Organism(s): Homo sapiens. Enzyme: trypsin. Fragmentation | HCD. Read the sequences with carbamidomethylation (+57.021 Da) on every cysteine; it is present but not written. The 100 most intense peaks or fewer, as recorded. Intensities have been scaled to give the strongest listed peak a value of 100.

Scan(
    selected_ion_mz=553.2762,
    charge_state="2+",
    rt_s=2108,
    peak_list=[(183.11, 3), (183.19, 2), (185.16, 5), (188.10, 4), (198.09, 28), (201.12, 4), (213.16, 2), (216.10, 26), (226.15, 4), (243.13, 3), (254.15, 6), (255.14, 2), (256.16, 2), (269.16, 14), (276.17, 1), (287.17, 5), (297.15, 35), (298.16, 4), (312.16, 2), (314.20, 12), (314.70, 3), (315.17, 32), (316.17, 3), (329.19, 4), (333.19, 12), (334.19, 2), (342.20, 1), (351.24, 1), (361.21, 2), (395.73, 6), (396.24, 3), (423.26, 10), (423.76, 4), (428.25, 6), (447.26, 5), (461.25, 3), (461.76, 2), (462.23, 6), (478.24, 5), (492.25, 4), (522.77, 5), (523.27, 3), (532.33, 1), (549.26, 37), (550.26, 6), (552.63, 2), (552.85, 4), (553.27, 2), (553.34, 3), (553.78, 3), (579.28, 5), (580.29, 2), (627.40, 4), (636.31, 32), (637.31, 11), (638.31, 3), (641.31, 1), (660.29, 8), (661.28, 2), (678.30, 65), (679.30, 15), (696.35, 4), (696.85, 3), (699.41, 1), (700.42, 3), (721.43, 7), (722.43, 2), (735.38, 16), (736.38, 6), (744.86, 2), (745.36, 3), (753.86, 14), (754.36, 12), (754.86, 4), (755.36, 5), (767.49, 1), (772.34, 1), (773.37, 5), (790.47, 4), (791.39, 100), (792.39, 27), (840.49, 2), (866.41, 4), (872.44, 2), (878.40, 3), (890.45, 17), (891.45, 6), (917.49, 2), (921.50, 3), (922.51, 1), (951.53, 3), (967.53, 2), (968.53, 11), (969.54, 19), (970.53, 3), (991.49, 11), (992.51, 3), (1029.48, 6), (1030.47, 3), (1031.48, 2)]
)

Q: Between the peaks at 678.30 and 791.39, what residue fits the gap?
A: The step is 113.09; leucine or isoleucine (L/I) has residue mass 113.08 and matches it.

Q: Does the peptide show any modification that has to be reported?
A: Yes. To report: carbamylation on the N-terminus.

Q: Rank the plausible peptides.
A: (carb)-ATVLESEGTR
Confidence: confident

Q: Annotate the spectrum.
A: 183.11: internal TV-H2O, 185.16: internal VL-CO, 188.10: a2, 198.09: b2-H2O, 201.12: internal TV, 213.16: internal VL, 216.10: b2, 243.13: internal LE, 276.17: y2, 287.17: a3, 297.15: b3-H2O, 298.16: b3-H2O+i, 315.17: b3, 316.17: b3+i, 333.19: y3, 334.19: y3+i, 342.20: internal VLE, 428.25: b4, 462.23: y4, 549.26: y5, 550.26: y5+i, 660.29: y6-H2O, 661.28: y6-NH3, 678.30: y6, 679.30: y6+i, 791.39: y7, 792.39: y7+i, 872.44: y8-H2O, 890.45: y8, 891.45: y8+i, 991.49: y9

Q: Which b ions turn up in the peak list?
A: b2, b3 and b4.

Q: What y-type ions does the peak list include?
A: y2, y3, y4, y5, y6, y7, y8 and y9.

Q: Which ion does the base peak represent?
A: That peak, m/z 791.39, is y7: the last 7 residues (LESEGTR), charge 1+.